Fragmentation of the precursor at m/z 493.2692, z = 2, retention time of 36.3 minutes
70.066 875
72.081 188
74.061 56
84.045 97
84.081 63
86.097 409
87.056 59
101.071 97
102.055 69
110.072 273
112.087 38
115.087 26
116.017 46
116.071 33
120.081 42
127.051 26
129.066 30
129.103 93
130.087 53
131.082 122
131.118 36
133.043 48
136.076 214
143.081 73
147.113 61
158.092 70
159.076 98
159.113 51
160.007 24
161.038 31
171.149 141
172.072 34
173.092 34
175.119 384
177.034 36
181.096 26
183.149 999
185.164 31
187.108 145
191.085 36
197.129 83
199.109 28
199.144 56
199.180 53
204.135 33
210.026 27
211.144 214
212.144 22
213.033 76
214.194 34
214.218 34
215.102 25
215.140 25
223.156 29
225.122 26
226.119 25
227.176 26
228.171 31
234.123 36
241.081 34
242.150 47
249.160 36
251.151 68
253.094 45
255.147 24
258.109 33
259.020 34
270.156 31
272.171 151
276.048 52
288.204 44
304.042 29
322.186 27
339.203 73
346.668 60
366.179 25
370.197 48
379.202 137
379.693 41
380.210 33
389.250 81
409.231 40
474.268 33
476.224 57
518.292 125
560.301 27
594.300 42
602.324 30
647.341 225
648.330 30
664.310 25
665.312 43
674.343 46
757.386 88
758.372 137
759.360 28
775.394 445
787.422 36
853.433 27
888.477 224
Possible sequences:
1. PLQEETLR (99%)
Mods: none; Molecular formula: C42H72N12O15; Bonds covered: 7 of 7; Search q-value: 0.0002; Species: Mus musculus; Stretches of unproven order: none
Interpreted peaks: 175.119 [y1+]; 288.204 [y2+]; 389.250 [y3+]; 518.292 [y4+]; 647.341 [y5+]; 775.394 [y6+]; 888.477 [y7+]; 211.144 [b2+]; 339.203 [b3+]; 158.092 [y1-NH3+]; 757.386 [y6-H2O+]; 758.372 [y6-NH3+]; 183.149 [a2+]; 197.129 [int TL-H2O]; 215.140 [int TL]; 242.150 [int LQ]; 258.109 [int QE]; 70.066 [P immonium]; 74.061 [T immonium]; 84.045 [E-H2O immonium]; 86.097 [L/I immonium]; 101.071 [Q immonium]; 102.055 [E immonium]; 112.087 [R-NH3 immonium]

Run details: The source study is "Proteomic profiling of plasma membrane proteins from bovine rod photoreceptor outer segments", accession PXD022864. The study's record names Bos taurus and Mus musculus. Conditions of this sample: material: retina serial section; section number: 1. The peptides come from proteins digested with trypsin. These are HCD spectra acquired on Q Exactive HF.